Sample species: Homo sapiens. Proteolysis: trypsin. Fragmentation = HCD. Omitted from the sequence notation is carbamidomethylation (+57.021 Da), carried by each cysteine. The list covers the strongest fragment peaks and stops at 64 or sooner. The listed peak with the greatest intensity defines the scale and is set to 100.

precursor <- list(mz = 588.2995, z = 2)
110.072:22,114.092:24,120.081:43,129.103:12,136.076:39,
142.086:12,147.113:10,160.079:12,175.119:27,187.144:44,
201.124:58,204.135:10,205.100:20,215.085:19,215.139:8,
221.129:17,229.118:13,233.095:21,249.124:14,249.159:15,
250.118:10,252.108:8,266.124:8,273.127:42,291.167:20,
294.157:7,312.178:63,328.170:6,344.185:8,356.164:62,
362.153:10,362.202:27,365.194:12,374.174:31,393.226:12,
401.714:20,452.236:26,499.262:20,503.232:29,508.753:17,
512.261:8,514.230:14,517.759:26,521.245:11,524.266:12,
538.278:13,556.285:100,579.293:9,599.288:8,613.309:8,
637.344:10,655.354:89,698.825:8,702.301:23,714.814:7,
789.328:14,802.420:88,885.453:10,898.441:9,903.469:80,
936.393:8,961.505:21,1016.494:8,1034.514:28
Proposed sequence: [Acetyl]-VMTFVGHASGK, 99%
Modified residues: acetylation on the N-terminus
Molecular formula: C52H82N14O15S
Theoretical neutral mass: 1174.5805 Da
Precursor error: +3.4 ppm
Bonds covered: 10 of 10
Protein: Fanconi anemia group M protein (FANCM, Q8IYD8)
Protein positions: 505-515
Observed mass: 1174.584 Da
Residues whose order the peaks leave open: none
Labelled peaks:
| m/z | ion |
|---|---|
| 147.113 | y1 |
| 204.135 | y2 |
| 291.167 | y3 |
| 362.202 | y4 |
| 499.262 | y5 |
| 556.285 | y6 |
| 655.354 | y7 |
| 802.420 | y8 |
| 401.714 | y8(2+) |
| 903.469 | y9 |
| 452.236 | y9(2+) |
| 1034.514 | y10 |
| 517.759 | y10(2+) |
| 142.086 | b1 |
| 273.127 | b2 |
| 374.174 | b3 |
| 521.245 | b4 |
| 129.103 | y1-H2O |
| 538.278 | y6-H2O |
| 637.344 | y7-H2O |
| 885.453 | y9-H2O |
| 1016.494 | y10-H2O |
| 508.753 | y10-H2O(2+) |
| 356.164 | b3-H2O |
| 503.232 | b4-H2O |
| 114.092 | a1 |
| 579.293 | precursor-H2O(2+) |
| 205.100 | internal MT-CO |
| 215.085 | internal MT-H2O |
| 221.129 | internal TF-CO |
| 233.095 | internal MT |
| 249.124 | internal TF |
| 266.124 | internal GHA |
| 294.157 | internal VGH |
| 365.194 | internal VGHA |
| 110.072 | imm. H |
| 120.081 | imm. F |